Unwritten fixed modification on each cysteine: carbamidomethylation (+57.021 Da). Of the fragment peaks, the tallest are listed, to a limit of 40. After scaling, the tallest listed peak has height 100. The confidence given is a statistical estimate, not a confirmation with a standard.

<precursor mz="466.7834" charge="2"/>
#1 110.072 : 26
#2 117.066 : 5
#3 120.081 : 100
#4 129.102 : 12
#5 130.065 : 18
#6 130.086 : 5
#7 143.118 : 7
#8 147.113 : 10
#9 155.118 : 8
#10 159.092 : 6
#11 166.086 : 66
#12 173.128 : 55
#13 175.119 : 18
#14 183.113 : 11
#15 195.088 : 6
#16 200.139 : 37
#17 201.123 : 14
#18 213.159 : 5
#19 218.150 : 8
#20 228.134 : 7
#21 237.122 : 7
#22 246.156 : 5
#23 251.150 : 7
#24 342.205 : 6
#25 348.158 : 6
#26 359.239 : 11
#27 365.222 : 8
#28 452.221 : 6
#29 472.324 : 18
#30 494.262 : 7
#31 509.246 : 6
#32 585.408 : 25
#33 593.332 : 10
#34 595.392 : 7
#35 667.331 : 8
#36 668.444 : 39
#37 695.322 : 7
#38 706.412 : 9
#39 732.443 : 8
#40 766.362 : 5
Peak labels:
m/z 175.119: y1
m/z 246.156: y2
m/z 359.239: y3
m/z 472.324: y4
m/z 585.408: y5
m/z 732.443: y6
m/z 201.123: b2
m/z 348.158: b3
m/z 668.444: y6-CH4SO
m/z 183.113: b2-H2O
m/z 173.128: a2
Suggested sequence: SLM(+15.99)LLLAR (0.99)
Molecular formula: C41H77N11O11S | Matched intensity: 34% | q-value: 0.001 | Order taken from the database: S1-L2

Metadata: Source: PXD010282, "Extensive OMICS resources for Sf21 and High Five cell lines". Organisms in this study: Spodoptera frugiperda and Trichoplusia ni. The sample: strain: Sf21; material: cells; extract: tryptic peptides, high pH reversed-phase prefractionated; method: MaxQuant Andromeda peak list, HCD FTMS. The digesting enzyme was trypsin. Fragment m/z values are singly charged equivalents where a charge could be assigned, and as recorded otherwise.